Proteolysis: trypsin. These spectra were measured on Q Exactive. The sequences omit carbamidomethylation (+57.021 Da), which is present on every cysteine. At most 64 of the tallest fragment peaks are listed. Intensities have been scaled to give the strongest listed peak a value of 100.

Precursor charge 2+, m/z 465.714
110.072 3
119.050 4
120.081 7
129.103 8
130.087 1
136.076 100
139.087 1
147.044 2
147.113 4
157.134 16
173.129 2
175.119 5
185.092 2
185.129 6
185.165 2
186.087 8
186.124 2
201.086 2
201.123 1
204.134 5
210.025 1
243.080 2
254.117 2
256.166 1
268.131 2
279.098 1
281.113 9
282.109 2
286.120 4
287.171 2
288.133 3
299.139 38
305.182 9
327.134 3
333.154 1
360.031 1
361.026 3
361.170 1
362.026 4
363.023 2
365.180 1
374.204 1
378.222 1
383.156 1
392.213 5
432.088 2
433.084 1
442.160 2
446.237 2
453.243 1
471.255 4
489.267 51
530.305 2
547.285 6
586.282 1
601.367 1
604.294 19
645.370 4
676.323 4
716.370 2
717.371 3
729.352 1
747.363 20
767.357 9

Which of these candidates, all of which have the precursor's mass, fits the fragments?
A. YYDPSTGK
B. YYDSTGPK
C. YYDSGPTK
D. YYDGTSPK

Option A: YYDPSTGK. Compare the matched b and y ions: 9 for A, 6 for B, 6 for C and 6 for D.

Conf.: 99%
Ion assignments: immonium Y (136.076) | y5 (489.267) | a2 (299.139) | y6 (604.294) | y7 (767.357) | y3 (305.182) | y1-H2O (129.103) | y4 (392.213) | y2 (204.134) | y5-H2O (471.255) | y1 (147.113) | b2 (327.134) | b3 (442.160) | internal-PS (185.092) | y2-H2O (186.124) | y3-H2O (287.171) | y1-NH3 (130.087) | y4-H2O (374.204) | y6-H2O (586.282) | internal-YD (279.098)